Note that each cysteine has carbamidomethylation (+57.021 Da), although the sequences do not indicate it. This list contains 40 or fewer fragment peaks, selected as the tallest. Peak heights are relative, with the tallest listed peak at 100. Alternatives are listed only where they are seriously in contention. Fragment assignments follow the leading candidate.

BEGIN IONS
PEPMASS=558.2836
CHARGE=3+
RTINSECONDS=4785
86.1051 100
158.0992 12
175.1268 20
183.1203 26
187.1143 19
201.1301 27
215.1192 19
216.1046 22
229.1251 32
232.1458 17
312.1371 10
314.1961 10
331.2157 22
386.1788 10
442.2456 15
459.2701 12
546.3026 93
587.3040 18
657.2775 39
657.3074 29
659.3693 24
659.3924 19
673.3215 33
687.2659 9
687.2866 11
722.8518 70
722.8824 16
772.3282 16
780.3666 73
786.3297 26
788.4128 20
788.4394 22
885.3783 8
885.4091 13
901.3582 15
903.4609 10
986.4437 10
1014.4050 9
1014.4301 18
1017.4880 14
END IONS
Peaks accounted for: 459.27 [y4+], 546.30 [y5+ +S], 659.39 [y6+ +I], 788.44 [y7+ +E], 903.46 [y8+ +D], 1017.49 [y9+ +N], 587.30 [y10++ +R], 673.32 [y12++ +GD], 722.85 [y13++ +V], 780.37 [y14++ +D], 885.41 [b8+], 1014.43 [b9+ +E], 442.25 [y4-NH3+], 386.18 [internal DRN]
Best hit: IDVGDRNDEISQVGR
Probability: 99%
Not ruled out: n/a
Modifications: none; Molecular formula: C67H113N23O27; Share of listed intensity explained: 43%; Bond coverage: 10 of 14; Neutral mass: 1671.829 Da

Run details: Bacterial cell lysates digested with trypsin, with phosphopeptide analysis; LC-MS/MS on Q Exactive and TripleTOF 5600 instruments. Recorded for this sample: organism: Helicobacter pylori. Proteins were subjected to digestion with trypsin.